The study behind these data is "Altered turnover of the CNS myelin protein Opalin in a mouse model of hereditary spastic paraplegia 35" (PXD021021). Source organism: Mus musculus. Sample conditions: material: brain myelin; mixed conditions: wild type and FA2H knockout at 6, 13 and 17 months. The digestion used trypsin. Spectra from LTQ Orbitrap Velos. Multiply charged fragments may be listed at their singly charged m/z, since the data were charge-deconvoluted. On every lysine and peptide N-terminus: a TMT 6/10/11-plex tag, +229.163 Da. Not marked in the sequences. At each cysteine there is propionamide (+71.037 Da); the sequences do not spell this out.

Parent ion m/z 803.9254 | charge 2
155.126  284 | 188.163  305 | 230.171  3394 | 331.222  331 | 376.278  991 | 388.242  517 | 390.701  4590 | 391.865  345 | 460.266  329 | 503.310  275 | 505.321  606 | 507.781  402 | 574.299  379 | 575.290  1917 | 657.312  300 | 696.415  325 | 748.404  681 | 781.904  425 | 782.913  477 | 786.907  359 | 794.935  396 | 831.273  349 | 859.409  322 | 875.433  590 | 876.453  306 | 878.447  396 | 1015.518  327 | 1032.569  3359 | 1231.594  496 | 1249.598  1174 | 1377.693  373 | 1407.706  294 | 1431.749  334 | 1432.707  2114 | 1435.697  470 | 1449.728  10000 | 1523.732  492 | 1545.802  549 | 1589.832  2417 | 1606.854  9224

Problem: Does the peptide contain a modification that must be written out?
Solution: None to report.

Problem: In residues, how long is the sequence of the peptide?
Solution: Residue count: 9.

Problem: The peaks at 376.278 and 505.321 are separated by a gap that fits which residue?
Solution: It works out to 129.043, which fits glutamate (E) (residue mass 129.043).

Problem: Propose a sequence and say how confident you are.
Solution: TEDQRNEEK 0.98

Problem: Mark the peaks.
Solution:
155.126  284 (n/a) | 188.163  305 (n/a) | 230.171  3394 (cleaved tag) | 331.222  331 (b1) | 376.278  991 (y1) | 388.242  517 (n/a) | 390.701  4590 (n/a) | 391.865  345 (n/a) | 460.266  329 (b2) | 503.310  275 (n/a) | 505.321  606 (y2) | 507.781  402 (y6-H2O^2) | 574.299  379 (y7^2) | 575.290  1917 (b3) | 657.312  300 (n/a) | 696.415  325 (n/a) | 748.404  681 (y4) | 781.904  425 (n/a) | 782.913  477 (n/a) | 786.907  359 (n/a) | 794.935  396 (prec-H2O^2) | 831.273  349 (n/a) | 859.409  322 (n/a) | 875.433  590 (n/a) | 876.453  306 (n/a) | 878.447  396 (n/a) | 1015.518  327 (y6-NH3) | 1032.569  3359 (y6) | 1231.594  496 (b8) | 1249.598  1174 (n/a) | 1377.693  373 (n/a) | 1407.706  294 (n/a) | 1431.749  334 (n/a) | 1432.707  2114 (n/a) | 1435.697  470 (n/a) | 1449.728  10000 (n/a) | 1523.732  492 (n/a) | 1545.802  549 (n/a) | 1589.832  2417 (n/a) | 1606.854  9224 (prec)